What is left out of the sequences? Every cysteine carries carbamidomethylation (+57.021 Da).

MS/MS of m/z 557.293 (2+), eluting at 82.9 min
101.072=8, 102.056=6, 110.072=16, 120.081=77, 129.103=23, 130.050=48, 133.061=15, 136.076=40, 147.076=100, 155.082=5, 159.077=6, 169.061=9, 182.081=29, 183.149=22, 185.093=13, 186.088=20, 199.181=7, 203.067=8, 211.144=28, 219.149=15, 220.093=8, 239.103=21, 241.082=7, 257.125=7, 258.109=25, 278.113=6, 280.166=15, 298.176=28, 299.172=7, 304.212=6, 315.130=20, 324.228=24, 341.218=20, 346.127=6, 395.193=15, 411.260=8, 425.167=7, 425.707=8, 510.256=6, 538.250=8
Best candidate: EESPLLIGQQ
Confidence: low
Measured neutral mass: 1112.571 Da
Peak identities:
y1 147.076
y1-NH3 130.050
internal SPL 298.176
y2-NH3 258.109
internal PLL 324.228
y3-NH3 315.130
internal SPL-H2O 280.166
internal SPLL 411.260
imm Q 101.072
b5-H2O 538.250
y2-H2O 257.125
internal IGQ 299.172
b4-H2O 425.167
b2-H2O 241.082
b3 346.127
a1 102.056

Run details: Organism of origin: Homo sapiens. Experimental condition: material: brain microvessels; extract: tryptic peptides (FASP). Digest: trypsin. Measured on Q Exactive HF (HCD).